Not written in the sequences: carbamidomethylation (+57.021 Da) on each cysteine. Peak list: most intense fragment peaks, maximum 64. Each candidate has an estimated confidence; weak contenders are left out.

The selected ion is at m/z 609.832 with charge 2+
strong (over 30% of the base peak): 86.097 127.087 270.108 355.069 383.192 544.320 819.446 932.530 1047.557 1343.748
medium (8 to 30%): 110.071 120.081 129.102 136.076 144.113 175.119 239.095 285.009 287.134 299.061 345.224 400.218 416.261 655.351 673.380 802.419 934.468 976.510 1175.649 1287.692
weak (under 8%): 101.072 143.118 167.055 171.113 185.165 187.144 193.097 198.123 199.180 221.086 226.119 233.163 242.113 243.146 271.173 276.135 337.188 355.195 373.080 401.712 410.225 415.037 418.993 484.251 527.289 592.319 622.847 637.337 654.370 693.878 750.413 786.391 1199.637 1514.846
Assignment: K(+43.01)DLFQQAGLR, probability 85%
Modifications: carbamylation on K1; Molecular formula: C53H87N17O16; Theoretical neutral mass: 1217.6517 Da; Intensity explained: 52%; Bond coverage: 7 of 9; Protein's organism: Pseudomonas aeruginosa; Observed mass: 1217.649 Da
Fragment annotation: imm L/I (86.097), imm Q (101.072), imm F (120.081), internal GL-28 (143.118), a_1 (144.113), internal GL (171.113), y_1 (175.119), b_2-17 (270.108), y_2-17 (271.173), internal FQ (276.135), b_2 (287.134), y_3 (345.224), b_3-17 (383.192), b_3 (400.218), y_7-17^2+ (401.712), y_7^2+ (410.225), y_4 (416.261), y_5-17 (527.289), y_5 (544.320), y_6-17 (655.351), y_7-17 (802.419), y_7 (819.446), y_8 (932.530), y_9 (1047.557)

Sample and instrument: Source species: Pseudomonas aeruginosa BWHPSA046. Target proteins of the cyclophostin/cyclipostin analog inhibitor probe CyC32yne were captured from a total lysate of Pseudomonas aeruginosa PAO1 by click-chemistry activity-based protein profiling. Probe-treated lysate was compared with a DMSO control lysate by label-free proteomics. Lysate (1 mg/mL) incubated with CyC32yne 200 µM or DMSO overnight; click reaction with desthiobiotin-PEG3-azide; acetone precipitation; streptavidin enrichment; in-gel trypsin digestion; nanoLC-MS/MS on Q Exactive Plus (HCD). Experimental condition: strain: PAO1; material: total cell lysate; extract: streptavidin enrichment of desthiobiotin-clicked proteins. For digestion, trypsin was used. Measurements were performed with Q Exactive Plus as the instrument. The software merged each recognised isotope cluster into one peak at charge 1.